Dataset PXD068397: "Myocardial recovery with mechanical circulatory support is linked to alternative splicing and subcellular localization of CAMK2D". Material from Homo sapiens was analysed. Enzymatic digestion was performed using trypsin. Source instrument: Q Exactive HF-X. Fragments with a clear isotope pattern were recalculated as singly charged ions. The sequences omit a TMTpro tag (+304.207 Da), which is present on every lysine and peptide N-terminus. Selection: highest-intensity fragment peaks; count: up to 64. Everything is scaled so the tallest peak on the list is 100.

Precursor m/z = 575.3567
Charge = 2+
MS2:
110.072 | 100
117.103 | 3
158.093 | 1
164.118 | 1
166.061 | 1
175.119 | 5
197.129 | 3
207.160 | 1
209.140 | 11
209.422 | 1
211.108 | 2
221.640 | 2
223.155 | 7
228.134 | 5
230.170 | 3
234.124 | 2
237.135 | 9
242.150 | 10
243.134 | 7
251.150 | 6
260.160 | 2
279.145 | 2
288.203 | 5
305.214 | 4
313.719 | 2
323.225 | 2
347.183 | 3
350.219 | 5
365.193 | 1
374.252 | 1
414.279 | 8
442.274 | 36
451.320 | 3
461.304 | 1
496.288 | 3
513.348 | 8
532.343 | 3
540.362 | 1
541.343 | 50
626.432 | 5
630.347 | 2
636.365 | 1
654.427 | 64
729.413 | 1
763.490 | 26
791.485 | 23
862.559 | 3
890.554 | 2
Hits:
- HVLHVQL - good
Formula: C47[13C]7H89N13[15N]2O12; Share of listed intensity explained: 88%; Bonds covered: 5 of 6; Organism: Homo sapiens; Neutral mass: 1148.699 Da; Peptide ends: one end was not made by the enzyme; Residues the ladder does not order: Q6-L7
Ions assigned: y2 = 260.160; y4 = 496.288; b1 = 442.274; b2 = 541.343; b3 = 654.427; b4 = 791.485; b5 = 890.554; y2-18 = 242.150; y2-17 = 243.134; a1 = 414.279; a2 = 513.348; a3 = 626.432; a4 = 763.490; a5 = 862.559; int. HV-28 = 209.140; int. LH-28 = 223.155; int. VQ = 228.134; int. HV = 237.135; int. LH = 251.150; int. VLH = 350.219; int. HVQ = 365.193; immonium H = 110.072; whole tag = 305.214